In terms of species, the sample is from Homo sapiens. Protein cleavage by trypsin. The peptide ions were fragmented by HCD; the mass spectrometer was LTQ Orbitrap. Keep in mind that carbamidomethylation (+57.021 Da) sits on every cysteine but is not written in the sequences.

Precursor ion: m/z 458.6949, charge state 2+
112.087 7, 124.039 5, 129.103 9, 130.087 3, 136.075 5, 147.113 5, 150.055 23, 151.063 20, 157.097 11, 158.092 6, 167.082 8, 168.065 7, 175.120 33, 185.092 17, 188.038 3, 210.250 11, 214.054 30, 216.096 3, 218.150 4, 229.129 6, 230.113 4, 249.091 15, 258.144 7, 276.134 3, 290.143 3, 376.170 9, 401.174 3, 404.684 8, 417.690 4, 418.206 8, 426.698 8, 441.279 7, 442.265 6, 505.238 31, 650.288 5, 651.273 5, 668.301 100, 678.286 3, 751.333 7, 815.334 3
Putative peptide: TM[Oxidation]YSQDR 0.99
Modified residues: oxidation on M2
Precursor error: -0.4 ppm
Intensity explained: 57%
Cleavages seen: 6 of 6
Protein: Small ribosomal subunit protein mS22 (MRPS22, P82650)
Observed mass: 915.375 Da
Order taken from the database: none
Fragment matches: 175.120 y1+ +R, 290.143 y2+ +D, 418.206 y3+ +Q, 505.238 y4+ +S, 668.301 y5+ +Y, 815.334 y6+ +M[Oxidation], 249.091 b2+ +TM[Oxidation], 158.092 y1-NH3+, 401.174 y3-NH3+, 650.288 y5-H2O+, 651.273 y5-NH3+, 751.333 y6-CH4SO+, 185.092 b2-CH4SO+, 426.698 p-CH4SO++, 216.096 internal SQ, 112.087 imm R-NH3, 136.075 imm Y